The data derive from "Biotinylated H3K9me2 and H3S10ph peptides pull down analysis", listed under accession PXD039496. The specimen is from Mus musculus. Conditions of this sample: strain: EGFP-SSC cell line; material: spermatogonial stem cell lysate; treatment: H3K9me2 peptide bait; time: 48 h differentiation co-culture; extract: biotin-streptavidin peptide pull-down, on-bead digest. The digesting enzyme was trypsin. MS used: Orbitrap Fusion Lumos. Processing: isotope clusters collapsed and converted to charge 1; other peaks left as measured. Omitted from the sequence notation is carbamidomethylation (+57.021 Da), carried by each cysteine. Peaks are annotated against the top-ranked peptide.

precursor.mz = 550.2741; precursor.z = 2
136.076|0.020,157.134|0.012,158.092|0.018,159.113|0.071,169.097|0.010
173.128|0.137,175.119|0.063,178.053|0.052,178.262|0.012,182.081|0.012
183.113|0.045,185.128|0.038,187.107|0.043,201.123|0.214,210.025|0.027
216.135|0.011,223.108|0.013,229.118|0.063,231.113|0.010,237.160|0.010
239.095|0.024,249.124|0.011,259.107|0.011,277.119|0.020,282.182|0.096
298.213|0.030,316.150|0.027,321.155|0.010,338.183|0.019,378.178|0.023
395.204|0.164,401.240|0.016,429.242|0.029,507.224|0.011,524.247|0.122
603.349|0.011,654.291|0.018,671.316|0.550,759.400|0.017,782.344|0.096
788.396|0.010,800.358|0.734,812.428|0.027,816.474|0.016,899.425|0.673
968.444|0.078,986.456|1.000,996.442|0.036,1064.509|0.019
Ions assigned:
mz,ion
175.12,y1
338.18,y2
395.20,y3
524.25,y4
671.32,y5
800.36,y6
899.43,y7
986.46,y8
201.12,b2
158.09,y1-NH3
321.16,y2-NH3
378.18,y3-NH3
507.22,y4-NH3
654.29,y5-NH3
782.34,y6-H2O
968.44,y8-H2O
183.11,b2-H2O
282.18,b3-H2O
173.13,a2
159.11,int. SV-CO
169.10,int. SV-H2O
187.11,int. SV
229.12,int. VE
249.12,int. EF-CO
259.11,int. EF-H2O
277.12,int. EF
316.15,int. SVE
136.08,Imm-Y
Putative IDs:
#1 ISVEFEGYR, 0.99
Mods: none
Chemical formula: C50H74N12O16
Calculated mass: 1098.5346 Da
Share of listed intensity explained: 91%
Cleavages seen: 8 of 8
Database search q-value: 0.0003
From protein: tRNA (guanine(27)-N(2))-dimethyltransferase (Trmt1l, A2RSY6)
Precursor neutral mass: 1098.534 Da
Order not shown by the fragments: none